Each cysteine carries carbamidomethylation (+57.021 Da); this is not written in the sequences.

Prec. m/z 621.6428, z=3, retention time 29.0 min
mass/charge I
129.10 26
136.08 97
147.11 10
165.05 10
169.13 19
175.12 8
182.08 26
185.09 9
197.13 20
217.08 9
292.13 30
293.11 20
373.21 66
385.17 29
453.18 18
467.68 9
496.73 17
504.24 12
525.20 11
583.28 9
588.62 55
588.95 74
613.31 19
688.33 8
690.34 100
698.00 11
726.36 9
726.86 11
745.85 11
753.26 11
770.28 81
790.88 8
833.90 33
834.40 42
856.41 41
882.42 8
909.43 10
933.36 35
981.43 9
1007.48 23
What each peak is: 147.11 [y1 +K], 373.21 [y3 +PE], 856.41 [y7], 690.34 [y12^2], 833.90 [y15^2 +SEA], 882.42 [y16^2 +P], 588.62 [y16^3], 197.13 [b2 +VP], 745.85 [b14^2], 129.10 [y1-18], 169.13 [a2], 385.17 [PSEA internal], 588.95 [y16^3 M+1], 834.40 [y15^2 M+1]
Peptide matches:
1. VPSEAPPTEVPDRDPEK, fairly high, 90%
PTMs: none
Elemental formula: C80H127N21O30
Calculated mass: 1861.9058 Da
Bond coverage: 6 of 16
Organism: Homo sapiens

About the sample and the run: Source species: Homo sapiens. Proteins were cut into peptides with trypsin. Fragmented using HCD.